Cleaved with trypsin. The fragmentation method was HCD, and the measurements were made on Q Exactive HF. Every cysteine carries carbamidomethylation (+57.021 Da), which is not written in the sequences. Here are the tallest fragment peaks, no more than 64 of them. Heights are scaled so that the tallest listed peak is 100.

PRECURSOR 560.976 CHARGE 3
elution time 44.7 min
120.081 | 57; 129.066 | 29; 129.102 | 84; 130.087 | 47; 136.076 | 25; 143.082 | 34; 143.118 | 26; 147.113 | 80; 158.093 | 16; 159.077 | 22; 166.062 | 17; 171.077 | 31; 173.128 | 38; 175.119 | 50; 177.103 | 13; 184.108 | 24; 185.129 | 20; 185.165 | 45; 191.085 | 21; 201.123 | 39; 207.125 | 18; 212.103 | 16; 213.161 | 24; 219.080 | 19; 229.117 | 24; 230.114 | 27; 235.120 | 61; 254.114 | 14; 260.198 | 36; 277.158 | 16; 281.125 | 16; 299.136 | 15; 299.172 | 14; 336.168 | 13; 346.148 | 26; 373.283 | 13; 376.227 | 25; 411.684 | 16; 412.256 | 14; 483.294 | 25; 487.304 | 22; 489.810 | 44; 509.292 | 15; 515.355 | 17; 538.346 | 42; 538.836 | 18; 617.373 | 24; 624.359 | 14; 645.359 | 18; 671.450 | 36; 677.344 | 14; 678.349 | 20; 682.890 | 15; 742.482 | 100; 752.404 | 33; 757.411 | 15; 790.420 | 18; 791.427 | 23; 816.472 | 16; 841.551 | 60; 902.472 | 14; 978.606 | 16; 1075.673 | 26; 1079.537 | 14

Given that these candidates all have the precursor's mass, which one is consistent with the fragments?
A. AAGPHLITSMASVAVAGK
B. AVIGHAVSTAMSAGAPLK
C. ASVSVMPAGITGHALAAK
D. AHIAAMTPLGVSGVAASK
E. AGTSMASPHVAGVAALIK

E, that is, AGTSMASPHVAGVAALIK.

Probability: 0.99
Peaks accounted for: y1 = 147.113; y2 = 260.198; y3 = 373.283; y5 = 515.355; y7 = 671.450; y8 = 742.482; y9 = 841.551; y10 = 978.606; y10++ = 489.810; y11 = 1075.673; y13++ = 617.373; y14++ = 682.890; b2 = 129.066; b3 = 230.114; y1-H2O = 129.102; y1-NH3 = 130.087; b3-H2O = 212.103; b4-H2O = 299.136; b9-H2O++ = 411.684; internal AGVA = 299.172